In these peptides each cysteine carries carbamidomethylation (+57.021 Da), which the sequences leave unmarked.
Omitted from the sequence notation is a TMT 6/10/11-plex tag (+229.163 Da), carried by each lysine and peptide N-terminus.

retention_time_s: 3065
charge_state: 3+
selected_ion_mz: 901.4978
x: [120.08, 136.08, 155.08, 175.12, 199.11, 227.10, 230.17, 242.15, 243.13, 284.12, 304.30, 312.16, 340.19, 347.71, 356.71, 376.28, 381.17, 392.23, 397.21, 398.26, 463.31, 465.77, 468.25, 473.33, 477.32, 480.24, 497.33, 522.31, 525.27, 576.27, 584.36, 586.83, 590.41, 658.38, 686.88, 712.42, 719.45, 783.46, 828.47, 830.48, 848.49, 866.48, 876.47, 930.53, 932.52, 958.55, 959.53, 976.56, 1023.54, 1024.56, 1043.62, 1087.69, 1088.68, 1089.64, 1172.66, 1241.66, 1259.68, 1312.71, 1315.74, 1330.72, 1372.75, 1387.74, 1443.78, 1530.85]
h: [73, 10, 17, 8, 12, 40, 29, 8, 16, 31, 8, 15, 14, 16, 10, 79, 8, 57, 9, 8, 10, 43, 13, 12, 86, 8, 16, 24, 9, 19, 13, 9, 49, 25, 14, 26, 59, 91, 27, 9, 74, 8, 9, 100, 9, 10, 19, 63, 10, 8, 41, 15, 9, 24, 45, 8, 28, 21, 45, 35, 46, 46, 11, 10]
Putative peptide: GPLSQAFLESAGPELQEELTK
Est. probability: 0.99
Modifications: only the fixed ones; Molecular formula: C115[13C]8H198N26[15N]2O39; Calculated monoisotopic mass: 2701.4580 Da; Explained intensity: 78%; Bond coverage: 17 of 20; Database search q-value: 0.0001
Annotation:
m/z 120.08: F immonium
m/z 155.08: GP internal
m/z 199.11: PE-CO internal
m/z 227.10: PE internal
m/z 230.17: cleaved tag
m/z 242.15: LQ internal
m/z 243.13: LE internal
m/z 284.12: GPE internal
m/z 340.19: PEL internal
m/z 376.28: y1+
m/z 397.21: GPEL internal
m/z 468.25: PELQ internal
m/z 477.32: y2+
m/z 497.33: b3+
m/z 584.36: b4+
m/z 590.41: y3+
m/z 658.38: y9++
m/z 686.88: y10++
m/z 712.42: b5+
m/z 719.45: y4+
m/z 783.46: b6+
m/z 830.48: y5-H2O+
m/z 848.49: y5+
m/z 930.53: b7+
m/z 958.55: y6-H2O+
m/z 959.53: y6-NH3+
m/z 976.56: y6+
m/z 1043.62: b8+
m/z 1089.64: y7+
m/z 1172.66: b9+
m/z 1241.66: b10-H2O+
m/z 1259.68: b10+
m/z 1312.71: b11-H2O+
m/z 1315.74: y9+
m/z 1330.72: b11+
m/z 1372.75: y10+
m/z 1387.74: b12+
m/z 1443.78: y11+

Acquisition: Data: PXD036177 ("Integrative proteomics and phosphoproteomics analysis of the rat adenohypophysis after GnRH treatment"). Biological source: Rattus norvegicus. The sample: material: adenohypophysis; multiplexed conditions: negative control and GnRH (gonadorelin) treated. Proteins were cut into peptides with trypsin. Instrument: Q Exactive HF, HCD.